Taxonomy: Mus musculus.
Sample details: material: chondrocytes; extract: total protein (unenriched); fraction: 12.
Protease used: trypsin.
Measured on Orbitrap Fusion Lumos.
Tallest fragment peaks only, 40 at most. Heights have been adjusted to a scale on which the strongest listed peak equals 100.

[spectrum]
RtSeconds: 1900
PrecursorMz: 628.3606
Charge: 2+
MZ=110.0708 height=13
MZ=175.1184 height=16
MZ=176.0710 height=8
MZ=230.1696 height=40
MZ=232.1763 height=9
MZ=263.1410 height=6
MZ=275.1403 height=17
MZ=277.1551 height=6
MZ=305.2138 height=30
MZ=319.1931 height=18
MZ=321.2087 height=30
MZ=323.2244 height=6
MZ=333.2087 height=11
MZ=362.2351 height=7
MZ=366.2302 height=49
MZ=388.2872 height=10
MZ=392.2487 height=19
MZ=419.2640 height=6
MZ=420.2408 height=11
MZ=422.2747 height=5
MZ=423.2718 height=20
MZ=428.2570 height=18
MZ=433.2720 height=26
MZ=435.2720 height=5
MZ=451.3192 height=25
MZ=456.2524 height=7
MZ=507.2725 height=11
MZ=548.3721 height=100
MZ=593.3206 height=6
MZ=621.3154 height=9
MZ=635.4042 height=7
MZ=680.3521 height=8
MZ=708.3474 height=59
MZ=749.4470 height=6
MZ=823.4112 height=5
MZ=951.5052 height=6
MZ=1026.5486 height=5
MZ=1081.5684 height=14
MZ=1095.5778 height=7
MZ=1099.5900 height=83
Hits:
- [+304.2071]-GSSGDPK[+304.2071] | good
Molecular formula: C41[13C]14H92N10[15N]4O18
Mass error: +0.1 ppm
Explained intensity: 31%
From protein: Serine/threonine-protein kinase MARK1 (Mark1, Q8VHJ5)
Residues: 679-685
Species: Mus musculus
Observed mass: 1254.707 Da
Peak assignments: y2 (548.3721), b5 (708.3474), intact tag (305.2138), y1 (451.3192), a5 (680.3521), b1 (362.2351), b4 (593.3206)